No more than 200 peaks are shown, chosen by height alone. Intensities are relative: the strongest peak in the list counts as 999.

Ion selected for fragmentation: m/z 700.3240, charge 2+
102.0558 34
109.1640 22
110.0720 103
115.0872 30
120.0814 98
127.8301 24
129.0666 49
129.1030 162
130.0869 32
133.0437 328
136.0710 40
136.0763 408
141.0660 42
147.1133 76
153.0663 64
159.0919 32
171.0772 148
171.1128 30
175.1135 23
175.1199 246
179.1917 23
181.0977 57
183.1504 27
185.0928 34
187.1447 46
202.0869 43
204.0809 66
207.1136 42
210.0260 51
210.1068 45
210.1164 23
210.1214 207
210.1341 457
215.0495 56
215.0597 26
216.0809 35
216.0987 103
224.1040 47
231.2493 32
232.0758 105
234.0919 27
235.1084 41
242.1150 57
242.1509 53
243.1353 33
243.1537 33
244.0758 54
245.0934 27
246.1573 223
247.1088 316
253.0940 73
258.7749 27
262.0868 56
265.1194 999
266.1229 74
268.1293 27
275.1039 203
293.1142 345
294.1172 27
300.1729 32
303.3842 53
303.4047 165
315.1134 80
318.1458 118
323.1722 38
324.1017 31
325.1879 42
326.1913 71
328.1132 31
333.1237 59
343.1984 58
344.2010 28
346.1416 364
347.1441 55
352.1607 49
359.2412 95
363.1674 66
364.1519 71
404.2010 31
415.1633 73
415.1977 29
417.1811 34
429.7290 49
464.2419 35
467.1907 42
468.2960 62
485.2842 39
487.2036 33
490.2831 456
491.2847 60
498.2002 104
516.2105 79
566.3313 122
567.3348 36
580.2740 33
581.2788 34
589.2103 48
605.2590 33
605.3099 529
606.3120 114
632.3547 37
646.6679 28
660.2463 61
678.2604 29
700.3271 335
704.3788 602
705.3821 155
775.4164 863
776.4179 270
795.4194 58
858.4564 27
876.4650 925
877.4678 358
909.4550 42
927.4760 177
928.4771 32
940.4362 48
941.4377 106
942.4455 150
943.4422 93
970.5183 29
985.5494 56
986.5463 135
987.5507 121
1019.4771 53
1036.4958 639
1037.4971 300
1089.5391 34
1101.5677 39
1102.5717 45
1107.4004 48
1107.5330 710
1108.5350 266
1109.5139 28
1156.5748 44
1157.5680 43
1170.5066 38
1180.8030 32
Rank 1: EYAC[Carbamidomethyl]TAVDMIAR
Conf.: 99%
Chemical formula: C58H94N16O20S2
Theoretical neutral mass: 1398.6272 Da
Error: +4.5 ppm
Matched intensity: 64%
Bond coverage: 10 of 11
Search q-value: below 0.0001
From protein: Glycerol-3-phosphate dehydrogenase (Gpo1, Q7K569)
Position in protein: 538-549
Taxon: Drosophila melanogaster
Measured neutral mass: 1398.633 Da
Stretches of unproven order: E1-Y2
Peak labels:
ion	m/z
a1	102.0558
C(cam) immonium	133.0437
Y immonium	136.0763
int(AV)	171.1128
y1	175.1199
int(AC[Carbamidomethyl]-CO)	204.0809
int(YA-CO)	207.1136
int(AC[Carbamidomethyl])	232.0758
int(C[Carbamidomethyl]T-CO)	234.0919
int(YA)	235.1084
int(C[Carbamidomethyl]T-H2O)	244.0758
y2	246.1573
int(C[Carbamidomethyl]T)	262.0868
a2	265.1194
a2 M+1	266.1229
b2-H2O	275.1039
b2	293.1142
b2 M+1	294.1172
int(AC[Carbamidomethyl]T-H2O)	315.1134
int(AC[Carbamidomethyl]T)	333.1237
b3-H2O	346.1416
b3-H2O M+1	347.1441
y3	359.2412
b3	364.1519
int(AVDM)	417.1811
y8-H2O^2+	429.7290
y4	490.2831
y4 M+1	491.2847
y5	605.3099
y5 M+1	606.3120
b6-H2O	678.2604
prec^2+	700.3271
y6	704.3788
y6 M+1	705.3821
y7	775.4164
y7 M+1	776.4179
y8-H2O	858.4564
y8	876.4650
y8 M+1	877.4678
y9-NH3	1019.4771
y9	1036.4958
y9 M+1	1037.4971
y10	1107.5330
y10 M+1	1108.5350

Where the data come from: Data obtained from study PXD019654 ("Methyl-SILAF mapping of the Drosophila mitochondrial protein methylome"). The specimen is from Drosophila melanogaster. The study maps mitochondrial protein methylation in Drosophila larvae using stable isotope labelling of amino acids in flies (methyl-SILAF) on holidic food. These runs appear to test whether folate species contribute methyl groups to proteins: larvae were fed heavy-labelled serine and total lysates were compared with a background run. Peptides were produced with trypsin as the protease. Fragmentation was carried out by HCD.